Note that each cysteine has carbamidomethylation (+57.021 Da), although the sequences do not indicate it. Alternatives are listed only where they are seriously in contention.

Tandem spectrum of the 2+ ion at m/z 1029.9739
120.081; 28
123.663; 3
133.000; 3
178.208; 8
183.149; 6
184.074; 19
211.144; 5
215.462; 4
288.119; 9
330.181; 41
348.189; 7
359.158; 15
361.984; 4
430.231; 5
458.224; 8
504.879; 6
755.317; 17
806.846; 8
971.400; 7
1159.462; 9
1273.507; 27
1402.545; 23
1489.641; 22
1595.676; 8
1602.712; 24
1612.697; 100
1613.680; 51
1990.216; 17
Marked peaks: {"y(5)": 755.317, "y(7)": 971.400, "y(9)": 1159.462, "y(10)": 1273.507, "y(11)": 1402.545, "y(13)": 1612.697, "y(13)++": 806.846, "b(3)": 348.189, "y(13)-NH3": 1595.676, "b(3)-H2O": 330.181, "internal-PL-CO": 183.149, "internal-PL": 211.144, "Imm-F": 120.081}
What it could be:
  LSFVPLENSTTDEYCQR: high
PTMs: only the fixed ones | Calculated monoisotopic mass: 2057.9364 Da | Explained intensity: 59% | Bonds covered: 7 of 16 | Protein match: Myotubularin-related protein 10-B (LOC113503600, A0A7E5WL24) | Taxon: Trichoplusia ni | Order taken from the database: L1-F3, P5-L6, S9-T10, T11-D12, E13-R17

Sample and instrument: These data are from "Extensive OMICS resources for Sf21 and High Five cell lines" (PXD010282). Organisms in this study: Spodoptera frugiperda and Trichoplusia ni. Sample conditions: strain: High Five; material: cells; extract: tryptic peptides, high pH reversed-phase prefractionated; method: MaxQuant Andromeda peak list, HCD FTMS. Protease: trypsin. Charge deconvolution was applied to those fragments whose charge was readable.